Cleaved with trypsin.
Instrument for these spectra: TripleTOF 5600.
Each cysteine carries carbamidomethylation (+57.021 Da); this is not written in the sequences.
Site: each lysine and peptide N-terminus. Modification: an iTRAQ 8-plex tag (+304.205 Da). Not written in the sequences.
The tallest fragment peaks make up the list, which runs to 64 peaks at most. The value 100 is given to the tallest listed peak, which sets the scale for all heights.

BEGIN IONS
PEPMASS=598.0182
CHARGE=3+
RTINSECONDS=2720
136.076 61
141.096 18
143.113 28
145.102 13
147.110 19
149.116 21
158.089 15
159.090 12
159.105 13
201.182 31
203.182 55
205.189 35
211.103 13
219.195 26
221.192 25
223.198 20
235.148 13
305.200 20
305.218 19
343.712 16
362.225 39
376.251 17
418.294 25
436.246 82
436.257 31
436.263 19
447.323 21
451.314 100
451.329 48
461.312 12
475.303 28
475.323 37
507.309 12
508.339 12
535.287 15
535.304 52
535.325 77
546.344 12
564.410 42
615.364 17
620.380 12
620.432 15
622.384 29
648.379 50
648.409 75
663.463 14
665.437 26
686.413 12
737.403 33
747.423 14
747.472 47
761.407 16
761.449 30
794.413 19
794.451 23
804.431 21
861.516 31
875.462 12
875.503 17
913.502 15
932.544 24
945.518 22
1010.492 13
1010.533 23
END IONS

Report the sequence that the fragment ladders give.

Given a precursor m/z of 598.0182 and a charge of 3+, the neutral mass equals 1791.033 Da.

b series | from N-terminus | start H+ (1.007):
b1 436.257: +435.250 = M with the terminal +304.21
b2 535.325: +99.068 = V
b3 648.409: +113.084 = L/I
b4 747.472: +99.063 = V
b5 861.516: +114.044 = N
b6 932.544: +71.028 = A
From the final b ion to the full peptide (MH+, water subtracted): 841.49 = a gap, left open

These steps get as far as MVLVNA{841.49}, leaving the gaps open. Any L could be I.

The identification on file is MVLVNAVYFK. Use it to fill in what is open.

- VYFK[iTRAQ8plex]: calculated 841.500, observed 841.49
Whole peptide: calculated 1791.058 Da, measured 1791.033.

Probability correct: 99%
Ions assigned: imm. Y 136.076, b1 436.257, y1 451.314, b2 535.325, b3 648.409, b4 747.472, y3 761.449, b5 861.516, b6 932.544